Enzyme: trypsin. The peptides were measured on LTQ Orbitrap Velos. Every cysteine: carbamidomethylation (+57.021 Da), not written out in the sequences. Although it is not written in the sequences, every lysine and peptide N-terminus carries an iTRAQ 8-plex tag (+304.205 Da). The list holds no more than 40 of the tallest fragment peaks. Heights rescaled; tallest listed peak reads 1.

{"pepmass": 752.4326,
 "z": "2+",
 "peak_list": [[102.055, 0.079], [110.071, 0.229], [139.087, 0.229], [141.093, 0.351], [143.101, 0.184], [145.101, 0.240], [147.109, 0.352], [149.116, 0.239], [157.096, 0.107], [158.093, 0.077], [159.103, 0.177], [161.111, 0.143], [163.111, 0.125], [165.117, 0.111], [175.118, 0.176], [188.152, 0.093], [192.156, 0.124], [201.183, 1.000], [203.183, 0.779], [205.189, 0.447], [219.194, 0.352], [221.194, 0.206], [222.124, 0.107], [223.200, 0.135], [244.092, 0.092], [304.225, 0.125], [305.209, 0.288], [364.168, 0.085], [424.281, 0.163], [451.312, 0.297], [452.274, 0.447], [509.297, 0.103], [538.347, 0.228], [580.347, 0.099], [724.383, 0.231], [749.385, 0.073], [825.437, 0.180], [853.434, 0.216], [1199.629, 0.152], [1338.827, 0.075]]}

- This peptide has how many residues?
  Residues: 8.

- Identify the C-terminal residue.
  Residue: lysine (K).

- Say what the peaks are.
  {"y1 +K": 451.312, "y2 +S": 538.347, "b1 +F": 452.274, "b2 +G": 509.297, "b4 +TN": 724.383, "b5 +E": 853.434, "a1": 424.281, "immonium E": 102.055, "tag ion": 305.209}

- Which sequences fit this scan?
  FGTNELSK (confidence 0.99)

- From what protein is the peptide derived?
  Cation-transporting P-type ATPase N-terminal domain-containing protein (PHATRDRAFT_23629, B7GCD8), residues 975 to 982.

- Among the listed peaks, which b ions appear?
  b1, b2, b4 and b5.

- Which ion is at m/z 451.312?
  m/z 451.312 corresponds to y1, i.e. the last residue (K), charge 1+.

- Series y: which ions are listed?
  y1 and y2.